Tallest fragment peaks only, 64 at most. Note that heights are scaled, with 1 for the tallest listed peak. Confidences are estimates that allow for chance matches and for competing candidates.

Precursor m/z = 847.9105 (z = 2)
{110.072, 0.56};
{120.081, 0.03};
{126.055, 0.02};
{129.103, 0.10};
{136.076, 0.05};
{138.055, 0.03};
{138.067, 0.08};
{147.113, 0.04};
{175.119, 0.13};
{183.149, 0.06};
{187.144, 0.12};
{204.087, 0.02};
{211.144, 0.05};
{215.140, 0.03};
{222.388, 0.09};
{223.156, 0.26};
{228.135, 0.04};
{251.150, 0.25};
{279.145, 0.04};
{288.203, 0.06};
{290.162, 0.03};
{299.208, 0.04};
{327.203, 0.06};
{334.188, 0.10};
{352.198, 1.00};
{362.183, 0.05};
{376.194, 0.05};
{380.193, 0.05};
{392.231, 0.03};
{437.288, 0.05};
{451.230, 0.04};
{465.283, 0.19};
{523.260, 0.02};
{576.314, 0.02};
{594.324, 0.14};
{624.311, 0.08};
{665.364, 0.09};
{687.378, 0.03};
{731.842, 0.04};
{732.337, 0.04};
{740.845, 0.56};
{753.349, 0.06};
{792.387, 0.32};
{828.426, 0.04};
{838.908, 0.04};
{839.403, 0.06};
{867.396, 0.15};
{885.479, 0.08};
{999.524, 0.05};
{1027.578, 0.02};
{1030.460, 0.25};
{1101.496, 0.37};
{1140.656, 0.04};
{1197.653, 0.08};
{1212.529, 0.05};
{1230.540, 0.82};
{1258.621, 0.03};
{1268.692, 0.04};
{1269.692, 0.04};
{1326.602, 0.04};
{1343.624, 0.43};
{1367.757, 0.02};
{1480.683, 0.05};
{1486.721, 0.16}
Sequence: TLHIEAYNETFSNR
ID confidence: near certain, 99%
PTMs: none
Chemical formula: C74H111N21O25
Intensity explained: 79%
Cleavages seen: 11 of 13
Protein match: SEC14-like protein 1 (SEC14L1, Q92503)
Location: 92-105
Observed mass: 1693.806 Da
Marked peaks: 110.072 = imm(H); 120.081 = imm(F); 136.076 = imm(Y); 175.119 = y1; 187.144 = a2; 215.140 = b2; 223.156 = int LH-CO; 251.150 = int LH; 334.188 = b3-H2O; 352.198 = b3; 362.183 = int HIE-H2O; 376.194 = y3; 380.193 = int HIE; 437.288 = a4; 451.230 = int HIEA; 465.283 = b4; 523.260 = y4; 576.314 = b5-H2O; 594.324 = b5; 624.311 = y5; 665.364 = b6; 731.842 = y12-H2O^2+; 732.337 = y12-NH3^2+; 740.845 = y12^2+; 753.349 = y6; 828.426 = b7; 838.908 = precursor-H2O^2+; 839.403 = precursor-NH3^2+; 867.396 = y7; 1030.460 = y8; 1101.496 = y9; 1212.529 = y10-H2O; 1230.540 = y10; 1326.602 = y11-NH3; 1343.624 = y11; 1480.683 = y12

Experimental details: Sample species: Homo sapiens. Conditions of this sample: material: kidney tissue; method: LC-MS/MS, Q Exactive HF. Protein cleavage by trypsin. The experiment used HCD for fragmentation.